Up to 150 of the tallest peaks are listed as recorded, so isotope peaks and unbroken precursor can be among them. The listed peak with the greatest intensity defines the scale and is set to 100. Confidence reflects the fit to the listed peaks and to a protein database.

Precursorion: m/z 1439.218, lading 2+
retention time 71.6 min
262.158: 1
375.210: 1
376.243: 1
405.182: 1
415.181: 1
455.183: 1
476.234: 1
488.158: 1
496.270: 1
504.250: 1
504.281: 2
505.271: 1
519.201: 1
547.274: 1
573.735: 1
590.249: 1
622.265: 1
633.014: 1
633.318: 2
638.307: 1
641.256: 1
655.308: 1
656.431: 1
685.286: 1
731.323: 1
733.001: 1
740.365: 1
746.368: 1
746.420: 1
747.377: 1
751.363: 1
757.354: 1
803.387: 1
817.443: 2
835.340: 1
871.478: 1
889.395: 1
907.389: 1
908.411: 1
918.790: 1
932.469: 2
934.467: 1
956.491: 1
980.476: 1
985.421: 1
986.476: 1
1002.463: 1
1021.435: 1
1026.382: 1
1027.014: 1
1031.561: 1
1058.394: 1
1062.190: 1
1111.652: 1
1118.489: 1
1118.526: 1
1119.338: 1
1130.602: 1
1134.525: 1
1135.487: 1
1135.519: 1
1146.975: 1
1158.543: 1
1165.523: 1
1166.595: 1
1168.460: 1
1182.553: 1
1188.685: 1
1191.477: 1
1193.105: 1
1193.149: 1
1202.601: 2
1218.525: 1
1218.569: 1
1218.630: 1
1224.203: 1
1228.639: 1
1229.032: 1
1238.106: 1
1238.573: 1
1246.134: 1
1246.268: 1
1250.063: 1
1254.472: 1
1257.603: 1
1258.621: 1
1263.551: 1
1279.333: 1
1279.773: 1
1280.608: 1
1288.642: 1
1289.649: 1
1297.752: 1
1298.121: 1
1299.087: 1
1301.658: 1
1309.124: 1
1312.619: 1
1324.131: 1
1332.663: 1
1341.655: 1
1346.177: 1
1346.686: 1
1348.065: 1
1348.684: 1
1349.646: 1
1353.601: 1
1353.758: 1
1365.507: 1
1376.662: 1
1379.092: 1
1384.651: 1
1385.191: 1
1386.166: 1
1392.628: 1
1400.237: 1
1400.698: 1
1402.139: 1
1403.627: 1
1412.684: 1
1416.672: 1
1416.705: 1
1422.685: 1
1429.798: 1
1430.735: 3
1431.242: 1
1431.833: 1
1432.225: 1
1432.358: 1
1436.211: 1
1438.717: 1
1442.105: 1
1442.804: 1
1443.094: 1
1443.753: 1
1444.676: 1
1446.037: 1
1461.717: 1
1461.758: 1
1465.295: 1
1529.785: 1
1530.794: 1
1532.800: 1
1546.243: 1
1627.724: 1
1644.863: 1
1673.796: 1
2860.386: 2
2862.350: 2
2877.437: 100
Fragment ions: y4 = 504.281; y5 +E = 633.318; y6 +L = 746.420; y7 +A = 817.443; y8 +D = 932.469; y11 +QEV = 1288.642; y12 +Q = 1416.705; y13 +I = 1529.785; y25 2+ = 1346.177; b5 = 476.234; b6 +A = 547.274; b10 = 907.389; b11 +N = 1021.435; b12 +L = 1134.525; b14 +TL = 1348.684; b15 +I = 1461.758; y22-NH3 2+ = 1193.105; b10-H2O = 889.395; b13-NH3 = 1218.569; b15-H2O = 1443.753; precursor-NH3 2+ = 1430.735; precursor = 2877.437; b12 M+1 = 1135.519; y11 M+1 = 1289.649; y25 2+ M+1 = 1346.686; precursor-NH3 2+ M+1 = 1431.242; y13 M+1 = 1530.794
Peptide call: SVTTSASGSENLTLIQQEVDALEELSR (0.90)
Mods: none
Molecular formula: C119H201N33O49
Calculated monoisotopic mass: 2876.4251 Da
Explained intensity: 62%
Cleavages seen: 14 of 26
Taxon: Homo sapiens
Neutral mass: 2876.421 Da
Residues whose order the peaks leave open: S1-V2, T3-S5, S7-E10, T13-L14, Q17-V19, E24-R27

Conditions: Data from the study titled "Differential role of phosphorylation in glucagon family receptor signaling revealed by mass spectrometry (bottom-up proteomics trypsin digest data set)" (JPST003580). Derived from Homo sapiens. Sample details: strain: FreeStyle 293-F; material: cells; treatment: glucagon (1-29); dose: 1 µM; time: 10 min. Cleaved with trypsin.